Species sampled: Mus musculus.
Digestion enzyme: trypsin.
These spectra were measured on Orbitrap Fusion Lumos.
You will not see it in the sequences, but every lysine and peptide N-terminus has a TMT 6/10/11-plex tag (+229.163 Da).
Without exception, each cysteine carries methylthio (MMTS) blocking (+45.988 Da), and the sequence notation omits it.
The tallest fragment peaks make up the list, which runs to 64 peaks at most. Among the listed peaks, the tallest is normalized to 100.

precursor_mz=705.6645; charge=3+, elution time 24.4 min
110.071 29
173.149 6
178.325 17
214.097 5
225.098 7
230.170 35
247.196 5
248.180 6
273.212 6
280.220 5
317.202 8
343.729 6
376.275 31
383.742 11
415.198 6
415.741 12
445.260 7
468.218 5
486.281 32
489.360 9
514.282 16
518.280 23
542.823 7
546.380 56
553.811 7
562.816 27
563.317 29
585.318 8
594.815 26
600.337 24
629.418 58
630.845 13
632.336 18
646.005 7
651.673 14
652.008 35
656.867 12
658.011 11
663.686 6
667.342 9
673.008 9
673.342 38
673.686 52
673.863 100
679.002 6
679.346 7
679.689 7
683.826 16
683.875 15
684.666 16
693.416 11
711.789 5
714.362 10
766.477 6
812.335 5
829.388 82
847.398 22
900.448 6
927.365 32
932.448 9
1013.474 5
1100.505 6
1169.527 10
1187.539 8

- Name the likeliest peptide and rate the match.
  SQS(ph)AEDPSSSHM(ox)GIK
Confidence in the match: 0.99
Runners-up: nothing close

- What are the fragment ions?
  829.388 [b6-H3PO4], 629.418 [y4-CH4SO], 546.380 [y3], 230.170 [cleaved tag], 927.365 [b6], 376.275 [y1], 563.317 [y9-CH4SO²⁺+i], 110.071 [immonium H], 562.816 [y9-CH4SO²⁺], 594.815 [y9²⁺], 514.282 [b3-H3PO4], 415.741 [y5²⁺], 693.416 [y4], 383.742 [y5-CH4SO²⁺], 714.362 [b5-H3PO4], 673.008 [parent-H3PO4³⁺], 489.360 [y2], 317.202 [b1], 585.318 [b4-H3PO4], 1187.539 [b10-H3PO4], 445.260 [b2], 1100.505 [b9-H3PO4], 766.477 [y5-CH4SO], 812.335 [b5], 1013.474 [b8-H3PO4], 711.789 [b11²⁺]